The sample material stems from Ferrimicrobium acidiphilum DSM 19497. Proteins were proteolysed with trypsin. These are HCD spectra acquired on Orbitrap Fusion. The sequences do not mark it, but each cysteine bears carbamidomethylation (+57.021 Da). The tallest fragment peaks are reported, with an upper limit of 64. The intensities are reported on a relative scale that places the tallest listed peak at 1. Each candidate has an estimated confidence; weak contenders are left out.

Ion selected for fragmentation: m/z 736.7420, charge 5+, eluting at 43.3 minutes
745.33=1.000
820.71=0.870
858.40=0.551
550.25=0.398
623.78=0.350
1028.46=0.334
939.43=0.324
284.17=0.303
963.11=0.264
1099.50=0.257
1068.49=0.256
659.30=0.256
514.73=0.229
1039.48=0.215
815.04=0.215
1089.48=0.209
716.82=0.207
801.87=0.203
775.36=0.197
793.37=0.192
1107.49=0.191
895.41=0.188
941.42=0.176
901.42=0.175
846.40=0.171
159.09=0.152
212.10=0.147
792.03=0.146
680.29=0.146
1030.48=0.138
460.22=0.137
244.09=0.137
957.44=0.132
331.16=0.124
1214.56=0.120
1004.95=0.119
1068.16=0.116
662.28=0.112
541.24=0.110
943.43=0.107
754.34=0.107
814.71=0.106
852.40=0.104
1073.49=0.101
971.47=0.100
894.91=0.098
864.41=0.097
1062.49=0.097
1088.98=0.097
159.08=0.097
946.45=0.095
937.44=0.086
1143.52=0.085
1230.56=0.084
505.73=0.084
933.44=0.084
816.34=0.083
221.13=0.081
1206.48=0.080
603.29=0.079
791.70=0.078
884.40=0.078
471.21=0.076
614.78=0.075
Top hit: GTATFSDIANEISINHGYWLGDAFASGGSHGFDHK
Estimated confidence: 0.99
Alternative assignments: none
Mods: none | Error: -0.8 ppm | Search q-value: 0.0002 | From protein: NAD-specific glutamate dehydrogenase (gdhB, A0A0D8FYP6) | Protein's organism: Ferrimicrobium acidiphilum | Neutral mass: 3678.674 Da | Order taken from the database: G1-T2, A3-T4, S6-D7, I14-N15, G17-Y18, G28-H30, G31-D33, H34-K35
Peaks accounted for: y2 at 284.17 | y5 at 603.29 | y8 at 884.40 | y9 at 941.42 | y9^2+ at 471.21 | y10 at 1028.46 | y10^2+ at 514.73 | y11 at 1099.50 | y11^2+ at 550.25 | y12^2+ at 623.78 | y13^2+ at 659.30 | y14^2+ at 716.82 | y15^2+ at 745.33 | y16^2+ at 801.87 | y17^2+ at 894.91 | y19^2+ at 1004.95 | y20^2+ at 1073.49 | y22^3+ at 791.70 | y23^2+ at 1230.56 | y23^3+ at 820.71 | y24^3+ at 858.40 | y25^3+ at 901.42 | y26^3+ at 939.43 | y27^3+ at 963.11 | y30^3+ at 1068.16 | b2 at 159.08 | b4 at 331.16 | b7 at 680.29 | b8 at 793.37 | b9 at 864.41 | b11 at 1107.49 | b18^2+ at 946.45 | b19^2+ at 1039.48 | y10-18^2+ at 505.73 | y11-18^2+ at 541.24 | y12-18^2+ at 614.78 | b3-18 at 212.10 | b5-18 at 460.22 | b7-18 at 662.28 | b8-18 at 775.36 | b9-18 at 846.40 | b11-18 at 1089.48 | b18-18^2+ at 937.44 | b19-18^2+ at 1030.48 | internal-NE at 244.09 | immonium W at 159.09 | y22^3+ M+1 at 792.03 | y17^2+ M+1 at 895.41 | y30^3+ M+1 at 1068.49